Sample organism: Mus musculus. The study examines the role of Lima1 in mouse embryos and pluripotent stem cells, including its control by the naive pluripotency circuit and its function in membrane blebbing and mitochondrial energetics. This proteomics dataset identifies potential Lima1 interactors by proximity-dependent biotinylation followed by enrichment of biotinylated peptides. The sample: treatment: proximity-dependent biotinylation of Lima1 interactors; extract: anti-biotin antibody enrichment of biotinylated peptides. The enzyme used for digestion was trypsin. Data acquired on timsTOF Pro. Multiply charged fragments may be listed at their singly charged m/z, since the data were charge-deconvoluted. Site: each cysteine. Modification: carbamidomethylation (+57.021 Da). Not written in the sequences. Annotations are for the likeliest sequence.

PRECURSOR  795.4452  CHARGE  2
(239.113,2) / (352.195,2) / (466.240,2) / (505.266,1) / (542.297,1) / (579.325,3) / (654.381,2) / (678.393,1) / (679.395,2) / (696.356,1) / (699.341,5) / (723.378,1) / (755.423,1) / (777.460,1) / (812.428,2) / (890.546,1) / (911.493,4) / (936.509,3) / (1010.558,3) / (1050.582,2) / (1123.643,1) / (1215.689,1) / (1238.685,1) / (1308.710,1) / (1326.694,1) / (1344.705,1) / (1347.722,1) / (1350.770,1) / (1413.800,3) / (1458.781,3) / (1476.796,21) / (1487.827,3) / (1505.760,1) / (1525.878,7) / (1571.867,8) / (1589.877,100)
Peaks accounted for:
| m/z | ion |
|---|---|
| 936.509 | y8 |
| 1308.710 | y12 |
| 1476.796 | y14 +PA |
| 654.381 | b7 |
| 755.423 | b8 +T |
| 1344.705 | b13 |
| 1458.781 | y14-H2O |
| 1326.694 | b13-H2O |
| 1589.877 | p |
Rank 1: IPAGTTLTLDM(ox)LTVK
Posterior probability: 90%
Lower-ranked matches: none
Modifications: oxidation on M11
Chemical formula: C70H124N16O23S
Precursor mass error: +0.8 ppm
Intensity explained: 68%
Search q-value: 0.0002
Taxon: Mus musculus
Precursor neutral mass: 1588.876 Da